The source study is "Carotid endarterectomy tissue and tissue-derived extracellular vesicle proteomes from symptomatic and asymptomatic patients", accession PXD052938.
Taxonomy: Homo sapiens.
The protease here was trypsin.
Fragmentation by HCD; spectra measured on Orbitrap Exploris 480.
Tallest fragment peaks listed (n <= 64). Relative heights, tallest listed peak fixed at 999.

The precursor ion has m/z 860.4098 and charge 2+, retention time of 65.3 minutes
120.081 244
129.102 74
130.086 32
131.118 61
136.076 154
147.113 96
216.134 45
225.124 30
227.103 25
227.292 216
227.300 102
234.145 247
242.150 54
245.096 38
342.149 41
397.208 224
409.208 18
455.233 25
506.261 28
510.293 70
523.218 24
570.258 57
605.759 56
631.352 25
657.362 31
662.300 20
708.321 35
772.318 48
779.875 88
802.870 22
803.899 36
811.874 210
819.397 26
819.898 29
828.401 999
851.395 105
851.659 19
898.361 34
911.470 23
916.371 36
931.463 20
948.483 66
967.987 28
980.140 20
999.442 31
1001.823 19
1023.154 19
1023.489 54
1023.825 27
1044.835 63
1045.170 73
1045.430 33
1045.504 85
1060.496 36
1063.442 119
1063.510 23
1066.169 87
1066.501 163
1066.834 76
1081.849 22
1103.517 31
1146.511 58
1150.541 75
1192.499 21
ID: PPM(+15.99)LDSDGSFFLYSK
Confidence: likely, 80%
Next best: PP(+15.99)MLDSDGSFFLYSK, long shot, 5%
The fragments leave the site open.
Explained peaks (best match): 120.081: imm. F, 129.102: y1-H2O, 130.086: y1-NH3, 136.076: imm. Y, 147.113: y1, 216.134: y2-H2O, 234.145: y2, 245.096: internal PM(+15.99), 342.149: b3, 397.208: y3, 455.233: b4, 506.261: b5-CH4SO, 510.293: y4, 570.258: b5, 657.362: y5, 708.321: b7-CH4SO, 772.318: b7, 779.875: y14-CH4SO^2, 802.870: y14-H2O^2, 811.874: y14^2, 828.401: precursor-CH4SO^2, 851.395: precursor-H2O^2, 898.361: b9-H2O, 916.371: b9, 931.463: y8-NH3, 948.483: y8, 999.442: b10-CH4SO, 1045.430: b10-H2O, 1045.504: y9-H2O, 1063.442: b10, 1063.510: y9, 1146.511: b11-CH4SO, 1150.541: y10, 1192.499: b11-H2O